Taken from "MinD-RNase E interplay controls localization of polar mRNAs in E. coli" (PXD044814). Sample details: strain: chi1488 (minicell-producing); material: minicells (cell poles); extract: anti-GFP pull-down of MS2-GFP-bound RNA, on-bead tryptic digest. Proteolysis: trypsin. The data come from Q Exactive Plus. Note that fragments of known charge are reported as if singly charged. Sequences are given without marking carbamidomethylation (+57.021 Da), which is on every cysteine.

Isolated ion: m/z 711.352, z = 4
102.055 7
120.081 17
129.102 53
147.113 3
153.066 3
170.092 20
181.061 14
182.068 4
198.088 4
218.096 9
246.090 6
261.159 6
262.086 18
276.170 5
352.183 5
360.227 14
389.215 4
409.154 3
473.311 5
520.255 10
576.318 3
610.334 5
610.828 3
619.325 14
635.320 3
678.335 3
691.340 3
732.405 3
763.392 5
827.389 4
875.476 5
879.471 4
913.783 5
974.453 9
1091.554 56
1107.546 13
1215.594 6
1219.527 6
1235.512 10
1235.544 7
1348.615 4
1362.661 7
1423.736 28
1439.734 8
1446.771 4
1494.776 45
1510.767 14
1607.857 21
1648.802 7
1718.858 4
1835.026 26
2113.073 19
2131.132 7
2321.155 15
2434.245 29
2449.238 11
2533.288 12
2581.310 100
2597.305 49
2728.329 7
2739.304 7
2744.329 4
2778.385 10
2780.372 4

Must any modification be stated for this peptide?
Yes. On the peptide: oxidation on M2.

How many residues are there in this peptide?
Its length is 25 residues.

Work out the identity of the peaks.
y1 +K = 147.113 | y4 +NGA = 389.215 | y5 +M = 520.255 | y6 +V = 619.325 | y7 +I = 732.405 | y8 +F = 879.471 | y10 +PD = 1091.554 | y11^2+ +K = 610.334 | y13 +GF = 1423.736 | y14 +A = 1494.776 | y15 +L = 1607.857 | y21 = 2321.155 | y22 +I = 2434.245 | y23 +F = 2581.310 | y24 +M[Oxidation] = 2728.329 | b2 +NM[Oxidation] = 262.086 | b3 +F = 409.154 | b5 +IR = 678.335 | b10 = 1235.544 | b11 +L = 1348.615 | y1-H2O = 129.102 | b2-CH4SO = 198.088 | internal-MN-CO = 218.096 | internal-MN = 246.090 | internal-FI = 261.159 | internal-FK = 276.170 | internal-FIV = 360.227 | imm. E = 102.055 | imm. F = 120.081

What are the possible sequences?
* NM[Oxidation]FIRPSDEELAGFKPDFIVMNGAK (confidence 0.99)